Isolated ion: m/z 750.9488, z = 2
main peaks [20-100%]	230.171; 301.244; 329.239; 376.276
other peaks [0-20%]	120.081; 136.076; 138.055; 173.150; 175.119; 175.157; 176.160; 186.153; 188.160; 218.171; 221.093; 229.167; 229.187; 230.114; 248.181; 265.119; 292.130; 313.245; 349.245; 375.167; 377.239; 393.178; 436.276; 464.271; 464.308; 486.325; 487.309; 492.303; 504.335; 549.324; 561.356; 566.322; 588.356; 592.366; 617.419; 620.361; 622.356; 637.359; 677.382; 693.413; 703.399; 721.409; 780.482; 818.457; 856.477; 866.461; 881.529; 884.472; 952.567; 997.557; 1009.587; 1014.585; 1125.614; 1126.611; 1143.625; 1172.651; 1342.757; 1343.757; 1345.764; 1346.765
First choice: [TMT6plex]-VYGATYLQK[TMT6plex] (99%)
Intensity explained: 75%
Bond coverage: 8 of 8
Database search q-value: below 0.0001
From protein: Neurofibromin (Nf1, Q04690)
Position in protein: 1293-1301
Organism: Mus musculus
Observed mass: 1499.883 Da
Stretches of unproven order: none
Fragment assignments: y1+ 376.276, y2+ 504.335, y3+ 617.419, y4+ 780.482, y5+ 881.529, y6+ 952.567, y7+ 1009.587, y8+ 1172.651, b1+ 329.239, b2+ 492.303, b3+ 549.324, b4+ 620.361, b5+ 721.409, b6+ 884.472, b7+ 997.557, b8+ 1125.614, y2-H2O+ 486.325, y2-NH3+ 487.309, b5-H2O+ 703.399, b6-H2O+ 866.461, a1+ 301.244, a2+ 464.308, a4+ 592.366, a5+ 693.413, a6+ 856.477, int(YG) 221.093, int(GAT) 230.114, int(TY) 265.119, int(YGA) 292.130, int(YGAT) 393.178, immonium Y 136.076, cleaved tag 230.171, b8+ isotope 1126.611

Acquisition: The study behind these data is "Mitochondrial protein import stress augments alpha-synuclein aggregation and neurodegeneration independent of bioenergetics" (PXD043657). The sample was obtained from Mus musculus. Recorded for this sample: material: spinal cord, Triton X-100 insoluble fraction; extract: 0.5% Triton X-100 insoluble fraction. Enzyme: trypsin. Instrument of acquisition: Orbitrap Fusion Lumos.